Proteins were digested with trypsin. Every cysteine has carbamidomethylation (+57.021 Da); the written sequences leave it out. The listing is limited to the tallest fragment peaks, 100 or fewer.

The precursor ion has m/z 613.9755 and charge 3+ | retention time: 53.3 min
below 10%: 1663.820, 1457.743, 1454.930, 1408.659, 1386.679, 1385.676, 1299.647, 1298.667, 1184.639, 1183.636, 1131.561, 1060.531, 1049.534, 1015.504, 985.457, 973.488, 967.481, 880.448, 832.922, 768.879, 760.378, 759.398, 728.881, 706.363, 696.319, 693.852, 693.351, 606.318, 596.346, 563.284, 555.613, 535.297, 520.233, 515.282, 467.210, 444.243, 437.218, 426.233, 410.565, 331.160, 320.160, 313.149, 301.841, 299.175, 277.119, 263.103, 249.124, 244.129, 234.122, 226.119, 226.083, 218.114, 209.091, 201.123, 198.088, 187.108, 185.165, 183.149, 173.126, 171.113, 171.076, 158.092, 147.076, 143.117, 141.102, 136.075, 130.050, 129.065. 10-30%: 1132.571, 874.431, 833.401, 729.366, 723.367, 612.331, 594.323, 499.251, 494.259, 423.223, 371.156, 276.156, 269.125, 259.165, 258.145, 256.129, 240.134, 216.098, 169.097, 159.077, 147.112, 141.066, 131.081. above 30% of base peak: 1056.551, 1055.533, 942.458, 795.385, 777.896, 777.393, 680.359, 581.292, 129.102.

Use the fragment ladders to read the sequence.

The precursor ion (m/z 613.9755, charge 3+) has a neutral mass of 1838.905 Da.

y ions read from the C-terminal end; the starting point is water plus a proton (19.018):
y1 147.112: +128.094 = K
y2 276.156: +129.044 = E
y3 423.223: +147.067 = F
y4 494.259: +71.036 = A
y5 581.292: +87.033 = S
y6 680.359: +99.067 = V
y7 795.385: +115.026 = D
y8 942.458: +147.073 = F
y9 1055.533: +113.075 = L/I
y10 1183.636: +128.103 = K
y11 1298.667: +115.031 = D
From the last y ion up to MH+: 541.24 = an unread stretch

What the steps support is [gap 541.24]DKLFDVSAFEK; they leave the rest open. I and L are not distinguished.

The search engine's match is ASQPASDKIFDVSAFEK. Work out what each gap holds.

ASQPAS weighs 541.250, for the gap of 541.24.
Calculated mass 1838.905 Da; observed 1838.905 Da.

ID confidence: 0.99
Peak labels:
mz,ion
942.458,y8+
581.292,y5+
129.102,y1-H2O+
795.385,y7+
777.393,y14++
680.359,y6+
1055.533,y9+
499.251,int PASDK
371.156,int PASD
269.125,b3-H2O+
423.223,y3+
147.112,y1+
612.331,int PASDKI
159.077,b2+
258.145,y2-H2O+
141.066,b2-H2O+
276.156,y2+
169.097,int PA
494.259,y4+
131.081,a2+
256.129,int PAS
216.098,int SQ
768.879,y14-NH3++
141.102,int PA-CO
198.088,int SQ-H2O
1663.820,y15-H2O+
263.103,int FD
1386.679,y12+ isotope
226.119,int QP
832.922,y15-NH3++
1385.676,y12+
1184.639,y10+ isotope
1183.636,y10+
1298.667,y11+
187.108,int VS
277.119,int FE
437.218,b5-H2O+
244.129,int DK
563.284,y5-H2O+
249.124,int FE-CO
313.149,int SQP
880.448,b9-H2O+
693.351,y12++
331.160,int SDK
444.243,int SDKI